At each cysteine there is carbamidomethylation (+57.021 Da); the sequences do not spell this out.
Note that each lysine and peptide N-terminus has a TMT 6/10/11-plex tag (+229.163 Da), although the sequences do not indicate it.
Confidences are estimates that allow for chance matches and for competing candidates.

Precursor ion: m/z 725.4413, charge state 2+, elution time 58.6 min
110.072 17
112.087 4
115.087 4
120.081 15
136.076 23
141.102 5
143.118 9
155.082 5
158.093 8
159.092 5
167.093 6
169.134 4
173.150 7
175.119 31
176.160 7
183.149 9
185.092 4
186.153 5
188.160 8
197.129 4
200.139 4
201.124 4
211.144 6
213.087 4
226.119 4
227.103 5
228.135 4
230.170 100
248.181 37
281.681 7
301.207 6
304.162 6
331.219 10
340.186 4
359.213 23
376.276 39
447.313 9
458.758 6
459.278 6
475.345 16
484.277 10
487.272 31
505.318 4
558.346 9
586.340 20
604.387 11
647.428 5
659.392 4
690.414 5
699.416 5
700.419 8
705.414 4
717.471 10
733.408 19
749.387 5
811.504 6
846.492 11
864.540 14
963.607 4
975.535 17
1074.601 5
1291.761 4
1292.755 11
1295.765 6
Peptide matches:
1) EQVFLEVK - confident, 99%
Calculated monoisotopic mass: 1448.8645 Da
Mass error: +2.5 ppm
Explained intensity: 51%
Bond coverage: 7 of 7
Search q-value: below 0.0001
Protein: Hfq-related domain-containing protein (Synpcc7942_1926, Q31LW3)
Protein positions: 47-54
Neutral mass: 1448.868 Da
Order not shown by the fragments: none
Explained peaks: 120.081 immonium F; 230.170 intact tag; 331.219 a1; 359.213 b1; 376.276 y1; 459.278 a2; 475.345 y2; 487.272 b2; 558.346 a3; 586.340 b3; 604.387 y3; 705.414 a4; 717.471 y4; 733.408 b4; 846.492 b5; 864.540 y5; 963.607 y6; 975.535 b6; 1074.601 b7

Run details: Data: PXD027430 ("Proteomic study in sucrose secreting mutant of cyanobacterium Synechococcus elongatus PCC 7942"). Sample from Synechococcus elongatus PCC 7942 = FACHB-805. The sample: strain: PCC 7942. Digestion: trypsin. The mass spectrometer was Q Exactive HF.